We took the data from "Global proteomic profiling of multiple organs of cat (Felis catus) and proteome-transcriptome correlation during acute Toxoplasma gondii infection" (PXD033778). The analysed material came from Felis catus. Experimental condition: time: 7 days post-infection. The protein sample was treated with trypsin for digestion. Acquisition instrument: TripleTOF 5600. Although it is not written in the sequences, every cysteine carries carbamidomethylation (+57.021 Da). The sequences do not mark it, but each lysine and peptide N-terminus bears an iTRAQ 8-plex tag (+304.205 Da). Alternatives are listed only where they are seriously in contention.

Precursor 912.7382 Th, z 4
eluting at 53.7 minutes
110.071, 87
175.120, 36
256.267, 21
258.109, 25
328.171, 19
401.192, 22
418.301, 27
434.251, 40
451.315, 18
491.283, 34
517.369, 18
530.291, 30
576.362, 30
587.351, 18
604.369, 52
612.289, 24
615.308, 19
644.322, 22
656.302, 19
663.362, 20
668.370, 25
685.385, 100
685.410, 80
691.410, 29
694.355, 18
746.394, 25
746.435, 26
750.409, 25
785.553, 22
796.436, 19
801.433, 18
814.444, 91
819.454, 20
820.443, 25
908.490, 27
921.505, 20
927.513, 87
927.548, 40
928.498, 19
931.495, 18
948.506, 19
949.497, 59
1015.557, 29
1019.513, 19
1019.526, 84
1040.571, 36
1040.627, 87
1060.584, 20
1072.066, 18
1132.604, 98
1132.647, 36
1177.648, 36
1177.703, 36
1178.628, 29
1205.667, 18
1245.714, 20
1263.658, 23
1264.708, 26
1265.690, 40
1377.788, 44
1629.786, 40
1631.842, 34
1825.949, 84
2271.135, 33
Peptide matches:
* EGISQEALHTQMLTAVQEISHLIEPLASAAR - 0.99
Modified residues: only the fixed ones
Calculated monoisotopic mass: 3646.9295 Da
Precursor error: -1.6 ppm
Cleavages seen: 15 of 30
Taxon: Felis catus
Ions assigned: {"110.071": "immonium H", "175.120": "y1", "258.109": "internal QE", "434.251": "b1", "491.283": "b2", "576.362": "a3", "604.369": "b3", "668.370": "y7-NH3", "685.410": "y7", "796.436": "y8-H2O", "801.433": "b5-H2O", "814.444": "y8", "819.454": "b5", "908.490": "precursor-NH3++++", "927.513": "y9", "948.506": "b6", "949.497": "b15-NH3++", "1019.526": "b7", "1040.627": "y10", "1132.604": "b8", "1177.648": "y11", "1264.708": "y12", "1377.788": "y13", "1825.949": "b14-H2O", "2271.135": "b18"}